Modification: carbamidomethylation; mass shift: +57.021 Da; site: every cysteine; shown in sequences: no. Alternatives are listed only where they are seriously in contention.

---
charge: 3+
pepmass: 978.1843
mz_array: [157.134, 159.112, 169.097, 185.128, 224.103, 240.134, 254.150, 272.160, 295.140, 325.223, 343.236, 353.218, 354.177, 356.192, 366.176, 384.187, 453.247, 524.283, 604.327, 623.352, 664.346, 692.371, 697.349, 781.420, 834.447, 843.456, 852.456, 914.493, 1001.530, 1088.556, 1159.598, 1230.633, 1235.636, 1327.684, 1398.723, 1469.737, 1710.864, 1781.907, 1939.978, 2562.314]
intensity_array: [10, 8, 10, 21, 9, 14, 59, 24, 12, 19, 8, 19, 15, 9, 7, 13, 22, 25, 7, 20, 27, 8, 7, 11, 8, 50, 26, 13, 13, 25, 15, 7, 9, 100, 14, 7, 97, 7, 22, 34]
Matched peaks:
m/z 604.33: y5
m/z 843.46: y8
m/z 914.49: y9
m/z 1001.53: y10
m/z 1088.56: y11
m/z 1159.60: y12
m/z 1230.63: y13
m/z 1327.68: y14
m/z 664.35: y14^2
m/z 1398.72: y15
m/z 1710.86: y19
m/z 1781.91: y20
m/z 1939.98: y22
m/z 2562.31: y30
m/z 185.13: b2
m/z 272.16: b3
m/z 254.15: b3-H2O
m/z 353.22: b4-H2O
m/z 157.13: a2
m/z 169.10: internal PA
m/z 240.13: internal AAP
m/z 354.18: internal PAGGA
m/z 384.19: internal PGSAA
m/z 453.25: internal PAGGAV
Peptide call: LASVPAGGAVAVSAAPGSAAPAASSAPAAAEEKK (good)
Modified residues: none
Monoisotopic mass: 2931.5302 Da
Matched intensity: 77%
Cleavages seen: 15 of 33
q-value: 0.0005
Source protein: Large ribosomal subunit protein P2 (Rplp2, G3I3H2)
Taxon: Cricetulus griseus
Observed mass: 2931.531 Da

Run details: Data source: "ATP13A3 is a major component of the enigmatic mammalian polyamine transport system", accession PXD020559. The sample analysed here came from Cricetulus griseus. Recorded for this sample: strain: CHO cells; material: cells; extract: membrane fraction. The proteins had been digested by trypsin. Source instrument: Q Exactive HF. Processing: isotope clusters collapsed and converted to charge 1; other peaks left as measured.